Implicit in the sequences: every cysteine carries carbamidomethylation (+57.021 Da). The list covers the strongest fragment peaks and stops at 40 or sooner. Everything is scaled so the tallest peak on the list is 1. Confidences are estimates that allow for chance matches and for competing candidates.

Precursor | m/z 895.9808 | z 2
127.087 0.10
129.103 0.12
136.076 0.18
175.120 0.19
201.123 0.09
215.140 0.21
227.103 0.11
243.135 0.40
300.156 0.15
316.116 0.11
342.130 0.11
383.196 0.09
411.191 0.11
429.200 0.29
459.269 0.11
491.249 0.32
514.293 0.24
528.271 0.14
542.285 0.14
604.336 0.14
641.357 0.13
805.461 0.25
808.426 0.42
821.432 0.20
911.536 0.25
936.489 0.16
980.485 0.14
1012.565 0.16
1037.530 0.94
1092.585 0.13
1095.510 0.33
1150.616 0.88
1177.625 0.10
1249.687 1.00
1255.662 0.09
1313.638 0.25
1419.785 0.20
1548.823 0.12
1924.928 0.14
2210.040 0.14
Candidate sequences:
#1 LEEGIVITQGFIGSEAK [99%]
Modifications: none
Formula: C80H131N19O27
Monoisotopic mass: 1789.9462 Da
Mass error: +0.5 ppm
Cleavages seen: 10 of 16
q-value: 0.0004
Protein: Aspartokinase (lysC, A0A144RNX9)
Position in protein: 174-190
Precursor neutral mass: 1789.947 Da
Explained peaks: 129.10: y1-H2O; 201.12: y2-NH3; 215.14: a2; 243.14: b2; 300.16: int. EGI; 316.12: int. EEG; 411.19: b4-H2O; 429.20: b4; 491.25: y5; 514.29: a5; 542.29: b5; 604.34: y6; 641.36: b6; 808.43: y8; 936.49: y9; 1037.53: y10; 1150.62: y11; 1249.69: y12; 1419.79: y14; 1548.82: y15

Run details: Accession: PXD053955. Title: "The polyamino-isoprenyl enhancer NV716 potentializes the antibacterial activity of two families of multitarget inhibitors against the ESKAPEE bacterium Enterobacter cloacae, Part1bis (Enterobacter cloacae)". Sample origin: Enterobacter cloacae. The sample: strain: ATCC 23355; material: cell lysate; extract: streptavidin enrichment of click-labelled proteins. The protein sample was treated with trypsin for digestion. Measured on Q Exactive Plus. The software merged each recognised isotope cluster into one peak at charge 1.